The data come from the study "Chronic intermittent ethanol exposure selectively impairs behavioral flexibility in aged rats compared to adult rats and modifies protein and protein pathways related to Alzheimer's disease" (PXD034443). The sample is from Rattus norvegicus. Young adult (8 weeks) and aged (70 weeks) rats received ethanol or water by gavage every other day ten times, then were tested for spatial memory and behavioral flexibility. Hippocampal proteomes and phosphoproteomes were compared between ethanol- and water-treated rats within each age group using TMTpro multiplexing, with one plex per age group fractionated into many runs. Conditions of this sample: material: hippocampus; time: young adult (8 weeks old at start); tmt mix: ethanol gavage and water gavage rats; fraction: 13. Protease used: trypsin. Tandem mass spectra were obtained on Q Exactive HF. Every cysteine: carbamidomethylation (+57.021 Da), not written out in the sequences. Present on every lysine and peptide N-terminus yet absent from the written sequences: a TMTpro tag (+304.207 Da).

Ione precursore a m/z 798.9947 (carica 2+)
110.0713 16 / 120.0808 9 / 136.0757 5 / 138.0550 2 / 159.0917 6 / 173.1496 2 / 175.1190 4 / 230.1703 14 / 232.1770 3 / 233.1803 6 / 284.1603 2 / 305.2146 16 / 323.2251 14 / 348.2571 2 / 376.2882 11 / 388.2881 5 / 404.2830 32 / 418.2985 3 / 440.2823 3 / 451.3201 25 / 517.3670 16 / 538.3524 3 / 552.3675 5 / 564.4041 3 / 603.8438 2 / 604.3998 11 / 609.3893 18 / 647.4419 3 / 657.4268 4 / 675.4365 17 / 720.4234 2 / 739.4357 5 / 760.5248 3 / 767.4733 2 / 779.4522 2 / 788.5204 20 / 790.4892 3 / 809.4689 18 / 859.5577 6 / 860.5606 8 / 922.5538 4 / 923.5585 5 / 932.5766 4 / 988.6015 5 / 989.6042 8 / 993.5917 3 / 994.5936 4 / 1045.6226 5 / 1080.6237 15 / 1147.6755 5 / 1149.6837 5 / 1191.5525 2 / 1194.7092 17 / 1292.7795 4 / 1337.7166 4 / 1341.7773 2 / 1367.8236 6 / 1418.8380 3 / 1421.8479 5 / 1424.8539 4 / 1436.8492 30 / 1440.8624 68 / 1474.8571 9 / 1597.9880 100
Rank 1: VISALAEGTK (prob. 0.99)
Modified residues: only the fixed ones
Monoisotopic mass: 1595.9744 Da
Precursor mass error: +0.3 ppm
Matched intensity: 38%
Bond coverage: 9 of 9
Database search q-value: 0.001
Neutral mass: 1595.975 Da
Specificity: one end was not made by the enzyme
Order not fixed by the main ion series: none
Interpreted peaks: cleaved tag = 305.2146; a1 = 376.2882; b1 = 404.2830; y1 = 451.3201; b2 = 517.3670; y2 = 552.3675; b3 = 604.3998; y3 = 609.3893; a4 = 647.4419; b4-H2O = 657.4268; b4 = 675.4365; y4-H2O = 720.4234; a5 = 760.5248; b5 = 788.5204; precursor-NH3²⁺ = 790.4892; y5 = 809.4689; b6 = 859.5577; y6 = 922.5538; b7 = 988.6015; y7 = 993.5917; y7 isotope = 994.5936; b8 = 1045.6226; y8 = 1080.6237